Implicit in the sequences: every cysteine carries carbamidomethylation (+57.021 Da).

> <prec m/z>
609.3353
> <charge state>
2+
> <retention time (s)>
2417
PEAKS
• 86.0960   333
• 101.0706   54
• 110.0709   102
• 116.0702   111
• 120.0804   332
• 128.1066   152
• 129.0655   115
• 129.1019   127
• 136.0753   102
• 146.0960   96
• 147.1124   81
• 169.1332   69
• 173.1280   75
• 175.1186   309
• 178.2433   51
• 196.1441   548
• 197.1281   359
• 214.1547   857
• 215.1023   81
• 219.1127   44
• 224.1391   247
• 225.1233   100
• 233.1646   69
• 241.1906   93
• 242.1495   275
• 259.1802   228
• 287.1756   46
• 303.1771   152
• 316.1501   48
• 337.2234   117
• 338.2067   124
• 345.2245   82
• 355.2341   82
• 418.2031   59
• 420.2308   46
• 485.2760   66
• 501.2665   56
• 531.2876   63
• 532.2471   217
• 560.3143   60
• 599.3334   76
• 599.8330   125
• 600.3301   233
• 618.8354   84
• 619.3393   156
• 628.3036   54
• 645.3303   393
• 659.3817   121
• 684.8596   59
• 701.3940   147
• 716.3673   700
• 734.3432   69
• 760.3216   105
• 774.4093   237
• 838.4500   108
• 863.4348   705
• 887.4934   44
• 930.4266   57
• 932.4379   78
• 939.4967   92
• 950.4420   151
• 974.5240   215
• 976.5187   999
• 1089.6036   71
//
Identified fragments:
mz,ion
86.10,immonium L/I
101.07,a1
120.08,immonium F
175.12,y1
214.15,a2
219.11,internal FA
224.14,b2-H2O
225.12,b2-NH3
242.15,b2
337.22,b3-H2O
338.21,b3-NH3
355.23,b3
418.20,y3
485.28,b4-NH3
532.25,y4
600.33,prec-H2O^2
628.30,y5-NH3
645.33,y5
716.37,y6
863.43,y7
976.52,y8
1089.60,y9
Assignment: QILFALNQDR 0.99
Modifications: none | Formula: C54H88N16O16 | Monoisotopic mass: 1216.6564 Da | Precursor error: -0.3 ppm | Matched intensity: 56% | Neutral mass: 1216.656 Da | Stretches of unproven order: Q8-D9
Apparently also in the isolation window: QLSIDVNALSR (2+, m/z 608.34): y5 560.31, y6 659.38, y7 774.41, y8 887.49, y9 974.52

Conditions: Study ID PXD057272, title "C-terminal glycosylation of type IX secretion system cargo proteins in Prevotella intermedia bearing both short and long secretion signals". The sample was taken from Prevotella intermedia ATCC 25611 = DSM 20706. The sample: strain: ATCC 25611; medium: brain-heart infusion and tryptic soy broth with hemin, vitamin K and cysteine; time: 24 h growth. The digestion used trypsin. Instrument used: Orbitrap Fusion Lumos.